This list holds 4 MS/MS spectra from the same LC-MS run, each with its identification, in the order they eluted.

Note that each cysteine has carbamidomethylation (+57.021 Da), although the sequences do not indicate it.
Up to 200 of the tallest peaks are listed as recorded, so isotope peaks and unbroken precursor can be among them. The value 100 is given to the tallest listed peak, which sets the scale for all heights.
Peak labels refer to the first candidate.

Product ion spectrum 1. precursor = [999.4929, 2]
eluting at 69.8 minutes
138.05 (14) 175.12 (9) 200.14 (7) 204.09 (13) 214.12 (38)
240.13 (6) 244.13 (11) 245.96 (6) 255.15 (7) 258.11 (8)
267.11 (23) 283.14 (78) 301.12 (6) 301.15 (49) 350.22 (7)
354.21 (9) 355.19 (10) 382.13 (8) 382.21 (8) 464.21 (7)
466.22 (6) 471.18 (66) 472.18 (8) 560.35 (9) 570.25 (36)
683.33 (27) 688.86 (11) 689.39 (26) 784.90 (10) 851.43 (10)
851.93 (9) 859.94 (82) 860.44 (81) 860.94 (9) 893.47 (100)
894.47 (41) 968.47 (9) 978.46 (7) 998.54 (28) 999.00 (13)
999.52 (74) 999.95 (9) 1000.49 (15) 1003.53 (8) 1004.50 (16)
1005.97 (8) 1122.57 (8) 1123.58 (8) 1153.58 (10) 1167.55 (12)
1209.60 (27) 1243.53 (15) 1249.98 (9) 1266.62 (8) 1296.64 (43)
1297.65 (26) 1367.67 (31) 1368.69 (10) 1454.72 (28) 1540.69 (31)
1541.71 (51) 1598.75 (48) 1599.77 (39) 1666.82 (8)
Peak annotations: 471.18 y4 | 570.25 y5 +V | 683.33 y6 +L | 893.47 y8 +PL | 1122.57 y10 +TQ | 1209.60 y11 +S | 1296.64 y12 +S | 1367.67 y13 +A | 1454.72 y14 +S | 1598.75 y16 +GS | 214.12 b2 +VN | 301.15 b3 +S | 1003.53 y9-H2O | 1004.50 y9-NH3 | 283.14 b3-H2O | 382.21 b4-H2O | 244.13 internal SVG | 267.11 internal HE | 350.22 internal LVH | 382.13 internal HED | 560.35 internal PLLVH | 472.18 y4 iso1 | 894.47 y8 iso1 | 1297.65 y12 iso1 | 1599.77 y16 iso1
Leading candidate: VNSVGSSASSTQPLLVHEDA (prob. 0.99)

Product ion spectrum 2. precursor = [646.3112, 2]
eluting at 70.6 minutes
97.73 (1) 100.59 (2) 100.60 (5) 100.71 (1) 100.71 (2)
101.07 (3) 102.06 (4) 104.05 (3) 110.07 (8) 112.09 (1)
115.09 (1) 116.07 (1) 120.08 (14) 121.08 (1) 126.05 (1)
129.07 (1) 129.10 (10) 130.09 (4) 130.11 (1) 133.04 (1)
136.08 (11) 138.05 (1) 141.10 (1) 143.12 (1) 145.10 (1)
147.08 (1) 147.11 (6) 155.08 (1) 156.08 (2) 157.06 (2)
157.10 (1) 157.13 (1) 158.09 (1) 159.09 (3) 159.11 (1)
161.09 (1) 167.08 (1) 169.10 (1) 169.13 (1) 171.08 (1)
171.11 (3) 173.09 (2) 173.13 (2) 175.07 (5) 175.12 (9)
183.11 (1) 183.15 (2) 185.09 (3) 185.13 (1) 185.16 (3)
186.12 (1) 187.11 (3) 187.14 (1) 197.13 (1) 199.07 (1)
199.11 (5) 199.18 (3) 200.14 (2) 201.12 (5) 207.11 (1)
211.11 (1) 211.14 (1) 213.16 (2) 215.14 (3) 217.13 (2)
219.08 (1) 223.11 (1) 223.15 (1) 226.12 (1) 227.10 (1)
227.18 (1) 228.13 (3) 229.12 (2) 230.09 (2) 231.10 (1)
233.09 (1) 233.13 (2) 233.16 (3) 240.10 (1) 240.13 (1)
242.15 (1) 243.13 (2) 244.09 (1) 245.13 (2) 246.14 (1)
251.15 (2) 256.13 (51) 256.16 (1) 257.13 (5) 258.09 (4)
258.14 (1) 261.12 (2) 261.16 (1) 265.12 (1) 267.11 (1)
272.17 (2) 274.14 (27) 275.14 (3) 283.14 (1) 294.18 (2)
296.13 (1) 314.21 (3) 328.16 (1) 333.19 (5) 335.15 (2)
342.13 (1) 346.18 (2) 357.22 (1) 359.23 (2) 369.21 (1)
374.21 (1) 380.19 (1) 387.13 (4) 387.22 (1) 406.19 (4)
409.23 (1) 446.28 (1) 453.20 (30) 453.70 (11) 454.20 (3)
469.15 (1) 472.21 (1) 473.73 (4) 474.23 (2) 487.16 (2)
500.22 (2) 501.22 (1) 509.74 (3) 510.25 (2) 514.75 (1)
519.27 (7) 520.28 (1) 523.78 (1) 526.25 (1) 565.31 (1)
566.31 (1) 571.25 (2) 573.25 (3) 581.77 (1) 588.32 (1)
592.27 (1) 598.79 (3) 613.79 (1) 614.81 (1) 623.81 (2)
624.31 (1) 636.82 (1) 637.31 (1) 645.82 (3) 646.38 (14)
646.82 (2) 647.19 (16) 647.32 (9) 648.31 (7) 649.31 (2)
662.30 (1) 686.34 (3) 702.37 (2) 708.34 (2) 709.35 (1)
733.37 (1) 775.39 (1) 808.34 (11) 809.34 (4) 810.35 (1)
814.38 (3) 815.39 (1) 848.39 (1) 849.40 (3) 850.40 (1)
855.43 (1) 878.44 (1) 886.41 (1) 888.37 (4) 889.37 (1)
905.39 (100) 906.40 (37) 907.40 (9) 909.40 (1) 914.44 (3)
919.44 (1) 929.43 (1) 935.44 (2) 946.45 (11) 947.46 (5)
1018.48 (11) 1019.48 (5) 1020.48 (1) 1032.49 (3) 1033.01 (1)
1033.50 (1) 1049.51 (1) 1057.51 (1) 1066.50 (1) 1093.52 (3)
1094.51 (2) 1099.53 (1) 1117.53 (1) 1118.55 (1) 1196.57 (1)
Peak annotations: 175.12 y1 +R | 335.15 y2 +C | 406.19 y3 +A | 519.27 y4 +L | 648.31 y5 +E | 808.34 y6 +C | 905.39 y7 +P | 453.20 y7²⁺ | 1018.48 y8 +L | 509.74 y8²⁺ | 175.07 b2 +SS | 274.14 b3 +V | 387.22 b4 +L | 158.09 y1-NH3 | 888.37 y7-NH3 | 157.06 b2-H2O | 256.13 b3-H2O | 369.21 b4-H2O | 147.08 a2 | 246.14 a3 | 359.23 a4 | 637.31 precursor-H2O²⁺ | 157.13 internal LA-CO | 159.11 internal SV-CO | 169.10 internal SV-H2O | 183.15 internal LP-CO | 185.13 internal LA | 185.16 internal VL-CO | 187.11 internal SV | 211.14 internal LP | 213.16 internal VL | 215.14 internal EL-CO | 230.09 internal PC-CO | 243.13 internal EL | 258.09 internal PC | 387.13 internal PCE | 500.22 internal LPCE | 571.25 internal PCELA | 102.06 imm. E | 112.09 imm. R-NH3 | 133.04 imm. C(cam) | 231.10 internal PC-CO iso1 | 257.13 b3-H2O iso1 | 275.14 b3 iso1 | 453.70 y7²⁺ iso1 | 454.20 y7²⁺ iso2 | 501.22 internal LPCE iso1 | 510.25 y8²⁺ iso1 | 649.31 y5 iso1 | 809.34 y6 iso1 | 810.35 y6 iso2 | 889.37 y7-NH3 iso1 | 906.40 y7 iso1 | 907.40 y7 iso2 | 1019.48 y8 iso1 | 1020.48 y8 iso2
Leading candidate: SSVLPCELACR (prob. 0.99)

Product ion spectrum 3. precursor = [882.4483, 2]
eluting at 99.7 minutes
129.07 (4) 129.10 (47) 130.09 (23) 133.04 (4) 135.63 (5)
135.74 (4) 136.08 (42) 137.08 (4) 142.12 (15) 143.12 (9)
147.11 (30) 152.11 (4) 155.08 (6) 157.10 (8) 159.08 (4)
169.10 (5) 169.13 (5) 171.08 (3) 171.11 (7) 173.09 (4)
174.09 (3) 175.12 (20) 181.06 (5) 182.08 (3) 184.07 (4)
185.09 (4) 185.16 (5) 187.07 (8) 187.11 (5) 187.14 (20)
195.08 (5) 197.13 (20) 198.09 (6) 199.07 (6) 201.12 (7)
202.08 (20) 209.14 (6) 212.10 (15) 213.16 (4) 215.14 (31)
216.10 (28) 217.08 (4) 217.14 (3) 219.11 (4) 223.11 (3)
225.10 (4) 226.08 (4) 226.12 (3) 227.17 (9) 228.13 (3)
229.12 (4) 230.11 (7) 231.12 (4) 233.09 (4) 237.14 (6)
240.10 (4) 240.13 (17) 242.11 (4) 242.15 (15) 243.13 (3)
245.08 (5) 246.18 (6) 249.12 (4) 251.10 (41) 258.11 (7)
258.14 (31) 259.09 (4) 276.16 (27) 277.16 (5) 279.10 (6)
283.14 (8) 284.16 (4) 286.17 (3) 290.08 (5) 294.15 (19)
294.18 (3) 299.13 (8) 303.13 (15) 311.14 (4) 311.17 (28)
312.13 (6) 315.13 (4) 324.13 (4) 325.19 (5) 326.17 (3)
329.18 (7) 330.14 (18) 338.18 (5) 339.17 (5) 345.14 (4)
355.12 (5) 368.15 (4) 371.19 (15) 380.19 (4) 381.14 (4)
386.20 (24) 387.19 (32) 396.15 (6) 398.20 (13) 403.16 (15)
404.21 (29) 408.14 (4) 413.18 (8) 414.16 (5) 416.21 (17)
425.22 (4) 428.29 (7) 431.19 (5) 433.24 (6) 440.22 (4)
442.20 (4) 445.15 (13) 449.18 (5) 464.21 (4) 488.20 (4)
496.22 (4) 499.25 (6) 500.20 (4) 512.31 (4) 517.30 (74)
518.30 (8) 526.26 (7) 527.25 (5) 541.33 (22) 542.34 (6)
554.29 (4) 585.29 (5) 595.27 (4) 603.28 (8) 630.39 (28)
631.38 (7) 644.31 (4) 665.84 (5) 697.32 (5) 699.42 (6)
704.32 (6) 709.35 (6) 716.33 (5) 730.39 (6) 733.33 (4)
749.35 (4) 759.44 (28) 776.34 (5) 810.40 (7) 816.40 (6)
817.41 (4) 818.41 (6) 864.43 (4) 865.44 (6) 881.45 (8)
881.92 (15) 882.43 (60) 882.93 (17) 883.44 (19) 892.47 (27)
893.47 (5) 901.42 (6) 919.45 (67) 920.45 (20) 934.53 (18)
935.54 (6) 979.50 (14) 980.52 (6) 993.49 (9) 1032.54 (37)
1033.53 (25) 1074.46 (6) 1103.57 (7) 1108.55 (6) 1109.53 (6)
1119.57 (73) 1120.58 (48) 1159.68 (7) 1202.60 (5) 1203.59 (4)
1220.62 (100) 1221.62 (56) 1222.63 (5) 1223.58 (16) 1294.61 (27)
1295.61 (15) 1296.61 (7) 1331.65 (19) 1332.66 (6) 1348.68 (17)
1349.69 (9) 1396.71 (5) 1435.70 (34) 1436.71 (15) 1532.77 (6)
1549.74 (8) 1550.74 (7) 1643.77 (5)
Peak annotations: 147.11 y1 +K | 276.16 y2 +E | 404.21 y3 +Q | 517.30 y4 +L | 630.39 y5 +I | 919.45 y7 +CE | 1032.54 y8 +L | 1119.57 y9 +S | 1220.62 y10 +T | 1348.68 y11 +Q | 1435.70 y12 +S | 1549.74 y13 +N | 215.14 b2 +LT | 329.18 b3 +N | 416.21 b4 +S | 129.10 y1-H2O | 130.09 y1-NH3 | 258.14 y2-H2O | 386.20 y3-H2O | 387.19 y3-NH3 | 1202.60 y10-H2O | 1203.59 y10-NH3 | 1331.65 y11-NH3 | 665.84 y11-H2O²⁺ | 709.35 y12-H2O²⁺ | 197.13 b2-H2O | 311.17 b3-H2O | 398.20 b4-H2O | 526.26 b5-H2O | 527.25 b5-NH3 | 187.14 a2 | 174.09 internal NS-CO | 184.07 internal NS-H2O | 198.09 internal TN-H2O | 201.12 internal SL | 202.08 internal NS | 212.10 internal QT-H2O | 216.10 internal TN | 227.17 internal IL | 230.11 internal QT | 240.10 internal QE-H2O | 242.15 internal LQ | 243.13 internal EI | 258.11 internal QE | 290.08 internal CE | 303.13 internal TNS | 312.13 internal NSQ-H2O | 330.14 internal NSQ | 371.19 internal LQE | 403.16 internal LCE | 431.19 internal TNSQ | 133.04 imm. C(cam) | 277.16 y2 iso1 | 518.30 y4 iso1 | 920.45 y7 iso1 | 1120.58 y9 iso1 | 1221.62 y10 iso1 | 1222.63 y10 iso2 | 1332.66 y11-NH3 iso1 | 1349.69 y11 iso1 | 1436.71 y12 iso1 | 1550.74 y13 iso1
Leading candidate: LTNSQTSLCEILQEK (prob. 0.99)

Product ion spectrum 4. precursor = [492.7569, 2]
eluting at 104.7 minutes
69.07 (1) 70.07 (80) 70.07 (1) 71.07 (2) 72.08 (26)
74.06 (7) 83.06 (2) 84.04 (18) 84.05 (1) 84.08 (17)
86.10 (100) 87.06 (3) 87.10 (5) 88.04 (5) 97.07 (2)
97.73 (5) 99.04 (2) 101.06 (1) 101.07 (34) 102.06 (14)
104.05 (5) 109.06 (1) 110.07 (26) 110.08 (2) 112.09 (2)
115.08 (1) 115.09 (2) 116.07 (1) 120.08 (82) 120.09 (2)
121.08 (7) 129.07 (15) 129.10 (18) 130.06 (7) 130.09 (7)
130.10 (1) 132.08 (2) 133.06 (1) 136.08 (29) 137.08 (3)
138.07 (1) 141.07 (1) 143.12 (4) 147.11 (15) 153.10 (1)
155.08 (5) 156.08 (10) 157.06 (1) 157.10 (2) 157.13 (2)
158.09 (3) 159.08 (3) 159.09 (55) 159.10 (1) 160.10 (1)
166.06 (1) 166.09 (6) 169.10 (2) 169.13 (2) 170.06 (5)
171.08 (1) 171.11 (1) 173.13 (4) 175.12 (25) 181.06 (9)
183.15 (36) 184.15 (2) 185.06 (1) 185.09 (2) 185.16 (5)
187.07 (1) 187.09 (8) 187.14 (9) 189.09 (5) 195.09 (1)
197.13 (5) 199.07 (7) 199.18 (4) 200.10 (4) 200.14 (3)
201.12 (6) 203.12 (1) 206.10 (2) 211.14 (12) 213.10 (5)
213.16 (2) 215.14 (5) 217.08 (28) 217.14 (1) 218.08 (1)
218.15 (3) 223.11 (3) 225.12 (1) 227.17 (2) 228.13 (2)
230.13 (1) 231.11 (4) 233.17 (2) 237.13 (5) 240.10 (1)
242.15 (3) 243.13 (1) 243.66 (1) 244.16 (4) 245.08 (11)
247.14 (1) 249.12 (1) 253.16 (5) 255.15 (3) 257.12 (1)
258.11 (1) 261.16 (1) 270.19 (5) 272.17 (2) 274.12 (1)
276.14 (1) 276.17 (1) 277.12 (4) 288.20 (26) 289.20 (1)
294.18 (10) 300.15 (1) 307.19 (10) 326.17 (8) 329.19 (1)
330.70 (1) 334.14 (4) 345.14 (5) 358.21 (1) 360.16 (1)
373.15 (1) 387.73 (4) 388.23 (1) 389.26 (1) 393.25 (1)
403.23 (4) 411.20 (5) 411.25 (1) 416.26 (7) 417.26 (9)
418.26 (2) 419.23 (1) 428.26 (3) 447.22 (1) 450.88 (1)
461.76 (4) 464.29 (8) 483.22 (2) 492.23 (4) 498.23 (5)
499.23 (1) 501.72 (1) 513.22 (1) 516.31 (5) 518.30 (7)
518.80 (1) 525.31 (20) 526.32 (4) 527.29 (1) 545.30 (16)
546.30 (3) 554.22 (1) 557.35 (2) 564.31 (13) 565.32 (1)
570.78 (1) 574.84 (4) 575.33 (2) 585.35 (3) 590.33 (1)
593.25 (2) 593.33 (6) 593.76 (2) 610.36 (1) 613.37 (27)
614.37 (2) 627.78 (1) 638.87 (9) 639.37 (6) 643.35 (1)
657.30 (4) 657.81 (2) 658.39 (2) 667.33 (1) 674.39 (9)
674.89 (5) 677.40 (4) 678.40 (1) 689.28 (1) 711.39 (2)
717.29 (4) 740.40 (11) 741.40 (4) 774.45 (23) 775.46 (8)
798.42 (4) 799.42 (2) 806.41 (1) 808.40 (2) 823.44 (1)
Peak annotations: 175.12 y1 +R | 272.17 y2 +P | 428.26 y4 +GV | 525.31 y5 +P | 711.39 y6 +W | 798.42 y7 +S | 274.12 b2 +WS | 158.09 y1-NH3 | 255.15 y2-NH3 | 70.07 imm. P | 72.08 imm. V | 112.09 imm. R-NH3 | 159.09 imm. W | 71.07 imm. P iso1 | 160.10 imm. W iso1 | 526.32 y5 iso1 | 799.42 y7 iso1
Leading candidate: WSWPGVPR (prob. 0.99)

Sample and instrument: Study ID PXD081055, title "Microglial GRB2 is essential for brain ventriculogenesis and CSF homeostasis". Source organism: Mus musculus. For digestion, trypsin was used. Measured on Q Exactive Plus (HCD).